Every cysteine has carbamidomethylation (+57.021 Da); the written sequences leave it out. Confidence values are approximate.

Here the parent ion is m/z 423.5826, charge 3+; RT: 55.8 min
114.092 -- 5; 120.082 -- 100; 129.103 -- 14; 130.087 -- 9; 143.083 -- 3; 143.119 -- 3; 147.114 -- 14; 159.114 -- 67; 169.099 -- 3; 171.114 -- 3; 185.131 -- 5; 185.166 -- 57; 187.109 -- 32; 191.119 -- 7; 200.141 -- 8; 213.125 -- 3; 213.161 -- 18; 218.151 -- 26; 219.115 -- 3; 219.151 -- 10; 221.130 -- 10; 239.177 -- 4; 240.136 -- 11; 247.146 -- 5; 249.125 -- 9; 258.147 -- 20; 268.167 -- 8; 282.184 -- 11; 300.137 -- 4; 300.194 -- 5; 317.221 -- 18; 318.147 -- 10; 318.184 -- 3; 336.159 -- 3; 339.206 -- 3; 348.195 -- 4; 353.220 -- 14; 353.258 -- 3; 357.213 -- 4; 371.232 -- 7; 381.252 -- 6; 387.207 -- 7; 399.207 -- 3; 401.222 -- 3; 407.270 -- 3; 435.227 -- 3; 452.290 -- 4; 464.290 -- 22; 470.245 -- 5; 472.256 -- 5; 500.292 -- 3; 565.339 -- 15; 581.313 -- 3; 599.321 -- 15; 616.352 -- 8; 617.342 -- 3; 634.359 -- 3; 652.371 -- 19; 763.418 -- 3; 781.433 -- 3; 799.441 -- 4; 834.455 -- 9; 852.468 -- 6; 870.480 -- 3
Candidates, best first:
- LVSVAFSTFVAK, confident
Molecular formula: C61H97N13O16
Error: +6.6 ppm
Matched intensity: 82%
Taxon: Homo sapiens
Observed mass: 1267.726 Da
Residues whose order the peaks leave open: L1-V2
Assignments: 120.082 -> Imm-F | 129.103 -> y1-H2O | 130.087 -> y1-NH3 | 143.119 -> internal-VA-CO | 147.114 -> y1 | 159.114 -> y3(2+) | 169.099 -> internal-VS-H2O | 171.114 -> internal-VA | 185.166 -> a2 | 187.109 -> internal-VS | 191.119 -> internal-AF-CO | 200.141 -> y2-H2O | 213.161 -> b2 | 218.151 -> y2 | 219.115 -> internal-AF | 219.151 -> internal-FV-CO | 221.130 -> internal-TF-CO | 240.136 -> internal-SVA-H2O | 247.146 -> internal-FV | 249.125 -> internal-TF | 258.147 -> internal-SVA | 282.184 -> b3-H2O | 300.194 -> b3 | 317.221 -> y3 | 318.147 -> internal-FST-H2O | 318.184 -> internal-VAF | 336.159 -> internal-FST | 348.195 -> internal-TFV | 357.213 -> internal-VSVA | 381.252 -> b4-H2O | 435.227 -> internal-STFV | 452.290 -> b5-H2O | 464.290 -> y4 | 565.339 -> y5 | 634.359 -> y6-H2O | 652.371 -> y6 | 781.433 -> y7-H2O | 799.441 -> y7 | 852.468 -> y8-H2O | 870.480 -> y8

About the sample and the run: Sample species: Homo sapiens. Digest: trypsin. Frag. method: HCD.